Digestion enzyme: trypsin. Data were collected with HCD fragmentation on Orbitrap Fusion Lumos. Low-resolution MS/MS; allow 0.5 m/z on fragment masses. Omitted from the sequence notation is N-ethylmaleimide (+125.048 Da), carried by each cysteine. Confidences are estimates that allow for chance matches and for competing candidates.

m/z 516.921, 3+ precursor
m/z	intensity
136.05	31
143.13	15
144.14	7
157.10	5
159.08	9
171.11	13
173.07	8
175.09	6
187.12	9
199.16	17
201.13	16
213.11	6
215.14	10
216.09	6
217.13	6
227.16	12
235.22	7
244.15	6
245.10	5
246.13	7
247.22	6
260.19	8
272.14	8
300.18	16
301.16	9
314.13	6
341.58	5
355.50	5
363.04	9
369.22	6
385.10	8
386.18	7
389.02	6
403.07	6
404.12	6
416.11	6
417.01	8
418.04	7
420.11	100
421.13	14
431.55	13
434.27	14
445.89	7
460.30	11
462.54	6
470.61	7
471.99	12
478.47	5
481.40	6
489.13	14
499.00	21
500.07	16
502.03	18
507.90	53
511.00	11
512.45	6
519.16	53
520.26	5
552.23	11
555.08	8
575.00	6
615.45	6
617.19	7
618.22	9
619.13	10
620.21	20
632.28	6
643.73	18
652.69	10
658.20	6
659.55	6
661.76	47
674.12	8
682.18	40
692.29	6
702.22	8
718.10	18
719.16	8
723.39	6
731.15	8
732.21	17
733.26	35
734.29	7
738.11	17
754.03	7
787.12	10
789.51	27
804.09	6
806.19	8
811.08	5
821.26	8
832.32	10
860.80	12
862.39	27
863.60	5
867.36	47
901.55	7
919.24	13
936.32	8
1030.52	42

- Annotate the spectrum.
  175.09 (y1 +R), 363.04 (y3 +MG), 420.11 (y4 +G), 519.16 (y5 +V), 260.19 (y5++), 682.18 (y6 +Y), 341.58 (y6++), 499.00 (y8++ +WE), 460.30 (y11+++ +HIM), 718.10 (y12++ +G), 171.11 (b2 +LG), 552.23 (b5 +HIM), 867.36 (b7 +WE), 434.27 (b7++), 1030.52 (b8 +Y), 511.00 (p-H2O+++), 136.05 (immonium Y), 159.08 (immonium W), 520.26 (y5 13C)

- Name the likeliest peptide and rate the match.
  LGHIMWEYVGMGR
Confidence: confident

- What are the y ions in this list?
  y1, y3, y4, y5, y6, y8, y11 and y12.